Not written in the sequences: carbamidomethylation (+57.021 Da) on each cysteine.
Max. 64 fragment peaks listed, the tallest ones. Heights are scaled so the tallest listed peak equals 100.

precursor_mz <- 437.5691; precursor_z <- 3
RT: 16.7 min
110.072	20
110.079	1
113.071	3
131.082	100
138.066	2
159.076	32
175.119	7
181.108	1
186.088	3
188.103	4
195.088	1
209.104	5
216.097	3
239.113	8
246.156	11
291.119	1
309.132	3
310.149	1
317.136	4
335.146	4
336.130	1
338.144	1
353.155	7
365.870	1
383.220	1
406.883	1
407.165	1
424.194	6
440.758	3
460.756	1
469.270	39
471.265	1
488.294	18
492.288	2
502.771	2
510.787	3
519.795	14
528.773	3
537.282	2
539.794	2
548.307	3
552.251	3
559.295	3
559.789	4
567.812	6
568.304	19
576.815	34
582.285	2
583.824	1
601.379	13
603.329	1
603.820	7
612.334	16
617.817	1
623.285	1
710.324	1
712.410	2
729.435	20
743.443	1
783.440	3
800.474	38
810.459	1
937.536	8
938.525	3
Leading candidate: SANTHAQIK(+114.04)AR
Match confidence: 0.99
Modifications: a diglycine remnant of ubiquitin on K9
Error: +0.3 ppm
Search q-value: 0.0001
From protein: Growth/differentiation factor 15 (Gdf15, Q9Z0J7)
Precursor neutral mass: 1309.685 Da
Order not fixed by the main ion series: none
Peaks accounted for: 110.072 imm(H); 131.082 a2; 159.076 b2; 175.119 y1; 181.108 internal HA-CO; 186.088 internal AN; 188.103 internal NT-CO; 209.104 internal HA; 216.097 internal NT; 239.113 internal TH; 246.156 y2; 310.149 internal THA; 335.146 internal NTH-H2O; 353.155 internal NTH; 424.194 internal ANTH; 460.756 y7-NH3²⁺; 469.270 y7²⁺; 471.265 y3-NH3; 488.294 y3; 510.787 y8-H2O²⁺; 519.795 y8²⁺; 559.789 b10-H2O²⁺; 567.812 y9-H2O²⁺; 568.304 y9-NH3²⁺; 576.815 y9²⁺; 601.379 y4; 603.329 y10-H2O²⁺; 603.820 y10-NH3²⁺; 612.334 y10²⁺; 710.324 b7; 712.410 y5-NH3; 729.435 y5; 800.474 y6; 937.536 y7

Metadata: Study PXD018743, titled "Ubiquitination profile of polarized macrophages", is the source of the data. Sample: Mus musculus. Urea lysis, DTT reduction, iodoacetamide alkylation, trypsin digestion, C18 desalting, K-ε-GG antibody enrichment (PTMScan); nanoLC on 30 cm C18 column, Q Exactive Plus data-dependent top 10, positive mode. Experimental condition: material: macrophages; treatment: lipopolysaccharide; extract: K-ε-GG ubiquitin remnant peptide enrichment. Protease: trypsin. How were the ions fragmented? By HCD.